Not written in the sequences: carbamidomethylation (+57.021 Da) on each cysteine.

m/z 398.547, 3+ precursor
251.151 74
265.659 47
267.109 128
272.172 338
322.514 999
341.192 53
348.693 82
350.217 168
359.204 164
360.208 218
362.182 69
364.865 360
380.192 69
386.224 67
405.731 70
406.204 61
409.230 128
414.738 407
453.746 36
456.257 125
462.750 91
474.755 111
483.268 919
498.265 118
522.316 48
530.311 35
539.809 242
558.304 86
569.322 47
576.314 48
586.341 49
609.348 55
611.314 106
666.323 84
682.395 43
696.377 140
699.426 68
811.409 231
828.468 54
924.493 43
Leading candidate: TPALDSSLHPR
ID confidence: 99%
Mods: none; Formula: C51H84N16O17; Share of listed intensity explained: 26%; Cleavages seen: 8 of 10; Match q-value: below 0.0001; Order taken from the database: P2-A3, P10-R11
Annotation:
| m/z | ion |
|---|---|
| 272.17 | y2 |
| 348.69 | y6 2+ |
| 364.87 | y10 3+ |
| 406.20 | y7 2+ |
| 409.23 | y3 |
| 453.75 | y8-H2O 2+ |
| 462.75 | y8 2+ |
| 522.32 | y4 |
| 609.35 | y5 |
| 696.38 | y6 |
| 811.41 | y7 |
| 924.49 | y8 |

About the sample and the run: This sample is of Myxococcus xanthus origin. The sample: material: cells; treatment: biotin 100 µM and cephalexin 35 µg/ml; time: 4 h; medium: 1% CTT liquid medium; extract: streptavidin enrichment of biotinylated proteins, on-bead tryptic digest. Proteins were cut into peptides with trypsin. The spectra come from Orbitrap Exploris 480, and fragmentation was by HCD.